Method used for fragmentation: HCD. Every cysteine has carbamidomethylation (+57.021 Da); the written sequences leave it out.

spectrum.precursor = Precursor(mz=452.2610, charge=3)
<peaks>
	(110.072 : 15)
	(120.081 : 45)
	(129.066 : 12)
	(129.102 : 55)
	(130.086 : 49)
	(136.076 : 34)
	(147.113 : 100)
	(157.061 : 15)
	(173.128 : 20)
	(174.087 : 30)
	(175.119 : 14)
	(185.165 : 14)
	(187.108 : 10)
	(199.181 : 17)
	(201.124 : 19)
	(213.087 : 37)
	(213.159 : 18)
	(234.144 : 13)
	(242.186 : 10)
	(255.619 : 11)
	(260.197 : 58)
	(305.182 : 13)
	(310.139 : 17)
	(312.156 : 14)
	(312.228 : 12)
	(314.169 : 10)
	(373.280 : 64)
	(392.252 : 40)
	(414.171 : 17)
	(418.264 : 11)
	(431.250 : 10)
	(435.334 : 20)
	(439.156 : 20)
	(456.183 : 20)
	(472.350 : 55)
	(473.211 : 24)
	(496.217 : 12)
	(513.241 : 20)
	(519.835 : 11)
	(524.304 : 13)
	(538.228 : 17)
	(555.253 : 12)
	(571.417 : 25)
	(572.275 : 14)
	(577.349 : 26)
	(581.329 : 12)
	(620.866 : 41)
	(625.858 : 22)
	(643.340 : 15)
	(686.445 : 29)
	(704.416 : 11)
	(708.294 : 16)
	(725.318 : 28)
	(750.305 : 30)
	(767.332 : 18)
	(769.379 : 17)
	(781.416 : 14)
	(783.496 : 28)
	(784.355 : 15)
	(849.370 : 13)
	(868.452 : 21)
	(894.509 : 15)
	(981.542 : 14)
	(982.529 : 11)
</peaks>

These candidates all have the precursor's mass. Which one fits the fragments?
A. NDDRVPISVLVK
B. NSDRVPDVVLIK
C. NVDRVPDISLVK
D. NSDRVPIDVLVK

B

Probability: 99%
Annotated peaks:
- y1-H2O, 129.102
- y1-NH3, 130.086
- y1, 147.113
- a2, 174.087
- internal VL-CO, 185.165
- internal PD, 213.087
- internal VL, 213.159
- y2-H2O, 242.186
- y2, 260.197
- internal VPD, 312.156
- internal VVL, 312.228
- internal DVV, 314.169
- y3, 373.280
- y7^2, 392.252
- b4-NH3, 456.183
- y4, 472.350
- b4, 473.211
- y9^2, 519.835
- internal PDVVL, 524.304
- b5-NH3, 555.253
- y5, 571.417
- b5, 572.275
- y10^2, 577.349
- y11^2, 620.866
- y6, 686.445
- b7-NH3, 767.332
- y7, 783.496
- b7, 784.355